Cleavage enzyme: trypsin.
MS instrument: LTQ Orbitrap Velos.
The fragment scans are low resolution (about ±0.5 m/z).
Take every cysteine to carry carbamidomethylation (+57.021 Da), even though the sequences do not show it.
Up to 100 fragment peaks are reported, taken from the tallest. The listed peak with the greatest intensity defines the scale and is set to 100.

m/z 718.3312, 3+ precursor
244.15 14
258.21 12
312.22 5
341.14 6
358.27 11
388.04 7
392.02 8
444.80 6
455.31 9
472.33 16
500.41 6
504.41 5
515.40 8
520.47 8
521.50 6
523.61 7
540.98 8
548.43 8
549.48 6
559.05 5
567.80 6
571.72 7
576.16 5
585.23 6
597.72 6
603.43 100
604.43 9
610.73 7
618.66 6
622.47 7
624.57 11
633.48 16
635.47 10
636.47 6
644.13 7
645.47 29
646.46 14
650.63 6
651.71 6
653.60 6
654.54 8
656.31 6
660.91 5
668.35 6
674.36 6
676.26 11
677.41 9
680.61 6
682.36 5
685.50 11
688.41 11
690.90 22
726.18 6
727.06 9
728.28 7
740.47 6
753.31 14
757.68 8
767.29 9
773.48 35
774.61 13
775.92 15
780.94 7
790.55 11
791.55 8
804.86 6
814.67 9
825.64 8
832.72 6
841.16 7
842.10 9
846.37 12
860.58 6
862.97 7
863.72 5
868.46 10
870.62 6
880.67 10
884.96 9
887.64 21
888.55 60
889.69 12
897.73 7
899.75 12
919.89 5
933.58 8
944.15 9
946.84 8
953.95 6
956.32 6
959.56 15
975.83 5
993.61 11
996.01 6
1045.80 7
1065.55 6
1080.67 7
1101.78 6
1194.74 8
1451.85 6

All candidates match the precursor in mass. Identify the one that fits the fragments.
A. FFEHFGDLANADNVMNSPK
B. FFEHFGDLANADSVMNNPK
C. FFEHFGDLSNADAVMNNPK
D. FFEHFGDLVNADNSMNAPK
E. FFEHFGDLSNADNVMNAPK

It is C, FFEHFGDLSNADAVMNNPK. Matches (b and y ions) = 7 for A, 12 for B, 20 for C, 6 for D and 15 for E.

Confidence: 0.99
Ion assignments: 244.15 y2; 358.27 y3; 444.80 y8++; 455.31 y4-NH3; 472.33 y4; 540.98 b9++; 603.43 y5; 604.43 y5 13C; 624.57 b11-H2O++; 633.48 b11++; 685.50 y6-NH3; 690.90 b12++; 773.48 y7; 774.61 y7 13C; 775.92 b14++; 888.55 y8; 889.69 y8 13C; 959.56 y9; 993.61 b8; 1080.67 b9; 1194.74 b10; 1451.85 b13